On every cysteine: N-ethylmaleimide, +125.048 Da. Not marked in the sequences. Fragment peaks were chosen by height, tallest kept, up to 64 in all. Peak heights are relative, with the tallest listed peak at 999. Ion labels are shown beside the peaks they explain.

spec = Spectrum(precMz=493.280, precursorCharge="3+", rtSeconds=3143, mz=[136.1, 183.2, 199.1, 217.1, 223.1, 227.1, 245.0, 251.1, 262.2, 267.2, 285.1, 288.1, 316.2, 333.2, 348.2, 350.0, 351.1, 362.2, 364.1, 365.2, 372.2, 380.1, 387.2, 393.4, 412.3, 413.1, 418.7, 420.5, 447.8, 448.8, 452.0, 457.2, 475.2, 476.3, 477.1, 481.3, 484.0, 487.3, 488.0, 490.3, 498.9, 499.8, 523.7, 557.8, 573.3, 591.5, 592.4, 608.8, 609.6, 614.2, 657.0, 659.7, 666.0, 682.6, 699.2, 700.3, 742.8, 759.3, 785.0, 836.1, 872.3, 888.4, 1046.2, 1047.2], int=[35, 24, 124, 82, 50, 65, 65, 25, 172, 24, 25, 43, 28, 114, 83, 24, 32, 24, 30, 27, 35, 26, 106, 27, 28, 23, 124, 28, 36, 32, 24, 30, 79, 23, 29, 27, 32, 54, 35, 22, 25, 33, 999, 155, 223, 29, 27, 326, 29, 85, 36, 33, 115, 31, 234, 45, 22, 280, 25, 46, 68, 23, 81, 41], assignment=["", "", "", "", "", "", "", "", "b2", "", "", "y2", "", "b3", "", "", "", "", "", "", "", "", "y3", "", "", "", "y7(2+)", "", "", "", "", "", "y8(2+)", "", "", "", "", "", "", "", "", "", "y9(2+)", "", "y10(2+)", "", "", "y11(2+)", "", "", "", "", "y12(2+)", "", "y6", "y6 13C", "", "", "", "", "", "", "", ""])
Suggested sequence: FNAVPLHPNTVLR 0.99
Calculated mass: 1476.8201 Da
Intensity explained: 52%
Cleavages seen: 9 of 12
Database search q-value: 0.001
Peptide ends: one end was not made by the enzyme
Residues whose order the peaks leave open: P8-T10, L12-R13

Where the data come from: Proteolysis was carried out with trypsin. Data were collected with HCD fragmentation on Orbitrap Fusion Lumos. MS2 resolution: low (0.5 m/z tolerance).